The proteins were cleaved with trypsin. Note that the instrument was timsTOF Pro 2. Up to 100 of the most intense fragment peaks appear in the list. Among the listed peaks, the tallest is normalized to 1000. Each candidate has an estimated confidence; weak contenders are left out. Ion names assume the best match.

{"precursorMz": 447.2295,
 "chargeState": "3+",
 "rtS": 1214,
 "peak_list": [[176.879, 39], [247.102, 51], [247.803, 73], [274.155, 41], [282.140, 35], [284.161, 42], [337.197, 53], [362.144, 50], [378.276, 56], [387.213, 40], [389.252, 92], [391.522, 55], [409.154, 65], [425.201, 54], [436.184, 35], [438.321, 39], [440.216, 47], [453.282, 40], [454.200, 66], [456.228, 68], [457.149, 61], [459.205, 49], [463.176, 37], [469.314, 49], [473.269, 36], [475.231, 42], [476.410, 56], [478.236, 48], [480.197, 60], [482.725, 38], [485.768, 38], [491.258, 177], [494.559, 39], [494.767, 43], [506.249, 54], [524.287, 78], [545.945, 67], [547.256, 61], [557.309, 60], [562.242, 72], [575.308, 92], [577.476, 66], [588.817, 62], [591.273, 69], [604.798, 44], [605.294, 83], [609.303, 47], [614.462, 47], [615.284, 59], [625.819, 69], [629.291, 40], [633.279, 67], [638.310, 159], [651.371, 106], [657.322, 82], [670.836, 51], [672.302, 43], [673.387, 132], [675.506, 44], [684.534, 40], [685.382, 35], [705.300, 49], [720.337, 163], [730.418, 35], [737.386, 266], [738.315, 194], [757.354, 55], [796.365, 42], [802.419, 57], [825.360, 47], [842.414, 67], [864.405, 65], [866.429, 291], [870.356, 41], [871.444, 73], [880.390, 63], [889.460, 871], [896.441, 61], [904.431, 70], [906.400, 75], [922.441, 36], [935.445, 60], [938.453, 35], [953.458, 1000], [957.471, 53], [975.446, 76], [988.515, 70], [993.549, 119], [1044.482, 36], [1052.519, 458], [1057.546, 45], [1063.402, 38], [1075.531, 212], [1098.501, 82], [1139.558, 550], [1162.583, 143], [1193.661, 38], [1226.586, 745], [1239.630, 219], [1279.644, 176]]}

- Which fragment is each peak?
  y8 953.458, y8-CH4SO 889.460, y11 1226.586, y10 1139.558, y9 1052.519, y7 866.429, y6 737.386, y5 638.310, y6-CH4SO 673.387, y11-NH3++ 605.294, y8-H2O 935.445, y7-NH3++ 425.201, y11-H2O++ 604.798, y4-H2O 473.269

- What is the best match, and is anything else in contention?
  ISSVSEVM(+15.99)KESK - very high

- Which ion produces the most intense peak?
  m/z 953.458 is identified as y8, representing the last 8 residues (SEVMKESK), charge 1+.